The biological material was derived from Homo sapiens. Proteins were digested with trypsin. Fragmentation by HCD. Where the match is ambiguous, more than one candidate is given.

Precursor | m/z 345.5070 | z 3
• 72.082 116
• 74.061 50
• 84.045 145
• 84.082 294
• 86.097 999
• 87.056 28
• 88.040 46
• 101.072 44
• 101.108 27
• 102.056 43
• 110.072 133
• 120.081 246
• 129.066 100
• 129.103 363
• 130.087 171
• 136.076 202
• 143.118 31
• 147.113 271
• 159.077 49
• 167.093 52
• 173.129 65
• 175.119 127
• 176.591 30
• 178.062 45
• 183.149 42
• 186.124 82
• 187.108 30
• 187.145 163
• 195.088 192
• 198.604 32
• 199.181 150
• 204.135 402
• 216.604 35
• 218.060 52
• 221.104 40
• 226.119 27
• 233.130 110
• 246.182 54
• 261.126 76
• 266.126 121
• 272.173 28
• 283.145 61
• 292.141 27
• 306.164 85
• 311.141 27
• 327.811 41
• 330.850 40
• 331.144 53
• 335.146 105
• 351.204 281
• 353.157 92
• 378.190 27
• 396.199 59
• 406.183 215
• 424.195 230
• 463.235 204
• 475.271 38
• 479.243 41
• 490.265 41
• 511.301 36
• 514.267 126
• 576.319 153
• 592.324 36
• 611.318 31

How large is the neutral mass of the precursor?
1033.499 Da = 3 × (m/z − 1.00728).

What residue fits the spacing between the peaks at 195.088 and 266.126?
The gap equals 71.038 and corresponds to alanine (A), which has a residue mass of 71.037.

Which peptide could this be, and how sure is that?
GHASAPYFGK (almost certain, 99%)

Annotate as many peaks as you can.
74.061 [y1++] | 84.082 [Imm-K-NH3] | 101.108 [Imm-K] | 110.072 [Imm-H] | 120.081 [Imm-F] | 129.103 [y1-H2O] | 130.087 [y1-NH3] | 136.076 [Imm-Y] | 147.113 [y1] | 159.077 [internal AS] | 167.093 [a2] | 186.124 [y2-H2O] | 187.108 [y2-NH3] | 195.088 [b2] | 204.135 [y2] | 261.126 [b6++] | 266.126 [b3] | 283.145 [internal YF-CO] | 306.164 [y5++] | 311.141 [internal YF] | 335.146 [b4-H2O] | 351.204 [y3] | 353.157 [b4] | 396.199 [a5] | 406.183 [b5-H2O] | 424.195 [b5] | 514.267 [y4] | 611.318 [y5]